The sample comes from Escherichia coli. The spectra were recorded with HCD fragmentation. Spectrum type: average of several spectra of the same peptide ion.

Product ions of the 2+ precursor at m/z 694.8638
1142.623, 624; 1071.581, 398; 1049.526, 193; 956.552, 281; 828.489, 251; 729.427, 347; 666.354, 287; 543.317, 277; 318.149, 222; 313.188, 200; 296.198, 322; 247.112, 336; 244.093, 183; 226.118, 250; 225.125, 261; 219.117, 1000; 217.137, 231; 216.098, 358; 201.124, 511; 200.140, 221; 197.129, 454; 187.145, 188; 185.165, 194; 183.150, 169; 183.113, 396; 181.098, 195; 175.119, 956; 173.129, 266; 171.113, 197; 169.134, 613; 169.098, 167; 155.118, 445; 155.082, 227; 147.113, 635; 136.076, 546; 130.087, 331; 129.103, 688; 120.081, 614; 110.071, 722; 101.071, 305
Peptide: M(+15.99)VADQVEQAILR [99%]
Mods: oxidation on M1
Monoisotopic mass: 1387.7130 Da
Protein's organism: Escherichia coli
Residues whose order the peaks leave open: M1-V2, E7-L11
Ions assigned:
101.071	immonium Q
175.119	y1
183.113	b2-CH4SO
219.117	a2
247.112	b2
313.188	int. QAI
318.149	b3
729.427	y6
828.489	y7
956.552	y8
1071.581	y9
1142.623	y10